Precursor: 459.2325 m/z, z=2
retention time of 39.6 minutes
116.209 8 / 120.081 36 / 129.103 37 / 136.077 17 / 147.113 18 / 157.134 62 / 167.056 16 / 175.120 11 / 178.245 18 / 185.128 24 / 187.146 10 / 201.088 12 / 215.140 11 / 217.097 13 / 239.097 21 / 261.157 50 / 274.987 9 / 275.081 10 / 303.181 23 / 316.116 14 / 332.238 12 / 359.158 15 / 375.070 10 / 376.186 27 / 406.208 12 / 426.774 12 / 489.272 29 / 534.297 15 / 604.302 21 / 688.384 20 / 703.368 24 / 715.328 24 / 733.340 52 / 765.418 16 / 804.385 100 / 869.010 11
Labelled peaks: y1+ at 147.113 | y2+ at 261.157 | y3+ at 376.186 | y4+ at 489.272 | y5+ at 604.302 | y6+ at 733.340 | y7+ at 804.385 | b2+ at 185.128 | y1-H2O+ at 129.103 | y3-NH3+ at 359.158 | y6-H2O+ at 715.328 | a2+ at 157.134 | int. AE at 201.088 | int. AED at 316.116
Proposed peptide: IAEDLDNK
Confidence: 99%
Mods: none | Monoisotopic mass: 916.4502 Da | Explained intensity: 59% | Backbone bonds with an ion: 7 of 7 | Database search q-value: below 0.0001 | From protein: Nuclear anchorage protein 1 (anc-1, Q9N4M4) | Taxon: Caenorhabditis elegans | Measured neutral mass: 916.450 Da | Order not shown by the fragments: none

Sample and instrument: Sample organism: Caenorhabditis elegans. The sample: material: whole body; genotype: wild type; treatment: Pseudomonas lurida MYb11; time: 12 h post L4 (young adult); medium: peptone-free medium plates. Protein cleavage by trypsin. The measurements used Orbitrap Fusion Lumos as the mass spectrometer and HCD for fragmentation.